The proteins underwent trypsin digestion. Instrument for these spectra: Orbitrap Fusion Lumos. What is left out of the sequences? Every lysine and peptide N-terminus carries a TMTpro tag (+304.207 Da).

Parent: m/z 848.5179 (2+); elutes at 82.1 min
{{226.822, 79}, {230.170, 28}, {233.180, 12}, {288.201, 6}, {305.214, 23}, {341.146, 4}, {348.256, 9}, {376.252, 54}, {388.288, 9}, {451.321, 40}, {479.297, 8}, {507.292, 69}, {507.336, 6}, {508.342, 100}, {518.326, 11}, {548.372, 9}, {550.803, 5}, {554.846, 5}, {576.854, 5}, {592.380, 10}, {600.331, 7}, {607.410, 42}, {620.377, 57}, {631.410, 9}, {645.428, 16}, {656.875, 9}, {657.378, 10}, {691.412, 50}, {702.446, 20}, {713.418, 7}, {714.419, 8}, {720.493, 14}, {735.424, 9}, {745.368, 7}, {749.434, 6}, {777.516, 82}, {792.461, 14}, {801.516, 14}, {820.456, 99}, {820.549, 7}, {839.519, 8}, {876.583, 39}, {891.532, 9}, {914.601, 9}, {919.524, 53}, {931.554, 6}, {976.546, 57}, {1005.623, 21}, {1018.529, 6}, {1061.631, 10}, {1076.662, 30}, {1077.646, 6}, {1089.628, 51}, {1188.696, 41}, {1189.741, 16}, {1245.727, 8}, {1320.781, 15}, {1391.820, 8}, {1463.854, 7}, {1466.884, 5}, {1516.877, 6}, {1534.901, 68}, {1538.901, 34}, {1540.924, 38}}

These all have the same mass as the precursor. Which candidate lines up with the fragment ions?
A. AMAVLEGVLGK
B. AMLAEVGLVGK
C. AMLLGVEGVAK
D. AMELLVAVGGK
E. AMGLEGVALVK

B: AMLAEVGLVGK.

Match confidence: high, 99%
Fragment assignments: 508.34: y2, 820.46: b5, 777.52: y5, 507.29: b2, 976.55: b7, 620.38: b3, 376.25: b1, 919.52: b6, 1089.63: b8, 691.41: b4, 607.41: y3, 1188.70: b9, 451.32: y1, 876.58: y6, 1076.66: y8, 305.21: cleaved tag, 1005.62: y7, 1189.74: y9, 1320.78: y10, 792.46: a5, 720.49: y4, 592.38: a3, 1061.63: a8, 348.26: a1, 891.53: a6, 1245.73: b10, 839.52: p-H2O^2, 479.30: a2